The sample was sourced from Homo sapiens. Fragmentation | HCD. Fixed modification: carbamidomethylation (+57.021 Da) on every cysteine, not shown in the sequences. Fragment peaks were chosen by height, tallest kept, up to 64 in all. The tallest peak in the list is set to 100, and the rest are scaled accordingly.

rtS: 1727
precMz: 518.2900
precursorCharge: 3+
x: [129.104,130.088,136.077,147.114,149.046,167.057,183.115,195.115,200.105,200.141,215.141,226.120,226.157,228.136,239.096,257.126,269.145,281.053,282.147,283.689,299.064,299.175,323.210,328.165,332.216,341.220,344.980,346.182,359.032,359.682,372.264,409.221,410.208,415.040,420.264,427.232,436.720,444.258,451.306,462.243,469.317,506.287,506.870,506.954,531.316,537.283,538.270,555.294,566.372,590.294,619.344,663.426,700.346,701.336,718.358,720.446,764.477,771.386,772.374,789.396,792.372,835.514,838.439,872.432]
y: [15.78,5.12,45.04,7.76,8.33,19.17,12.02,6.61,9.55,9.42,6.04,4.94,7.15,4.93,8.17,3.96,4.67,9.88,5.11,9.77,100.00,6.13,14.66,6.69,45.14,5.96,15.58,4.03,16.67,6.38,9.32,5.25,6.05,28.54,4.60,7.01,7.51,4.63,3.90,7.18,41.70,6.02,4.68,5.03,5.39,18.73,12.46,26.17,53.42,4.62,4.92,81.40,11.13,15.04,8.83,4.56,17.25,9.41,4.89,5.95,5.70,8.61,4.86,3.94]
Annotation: 147.114 -> y1+ +K | 372.264 -> y3+ +PK | 469.317 -> y4+ +P | 566.372 -> y5+ +P | 283.689 -> y5++ | 663.426 -> y6+ +P | 332.216 -> y6++ | 764.477 -> y7+ +T | 835.514 -> y8+ +A | 228.136 -> b2+ +QV | 299.175 -> b3+ +A | 427.232 -> b4+ +Q | 555.294 -> b5+ +Q | 718.358 -> b6+ +Y | 789.396 -> b7+ +A | 129.104 -> y1-H2O+ | 130.088 -> y1-NH3+ | 451.306 -> y4-H2O+ | 619.344 -> y11-NH3++ | 282.147 -> b3-NH3+ | 409.221 -> b4-H2O+ | 410.208 -> b4-NH3+ | 537.283 -> b5-H2O+ | 538.270 -> b5-NH3+ | 700.346 -> b6-H2O+ | 701.336 -> b6-NH3+ | 771.386 -> b7-H2O+ | 772.374 -> b7-NH3+ | 872.432 -> b8-H2O+ | 200.141 -> a2+ | 195.115 -> int(PP) | 200.105 -> int(AQ) | 226.157 -> int(PK) | 257.126 -> int(QQ) | 323.210 -> int(PPK) | 328.165 -> int(AQQ) | 420.264 -> int(PPPK) | 136.077 -> imm(Y)
Top hit: QVAQQYATPPPPKK
Probability: 0.99
PTMs: none; Molecular formula: C71H113N19O20; Calculated monoisotopic mass: 1551.8409 Da; Cleavages seen: 11 of 13; Protein: RING1 and YY1-binding protein (RYBP, Q8N488); Organism: Homo sapiens; Precursor neutral mass: 1551.848 Da; Order not shown by the fragments: Q1-V2, P12-K13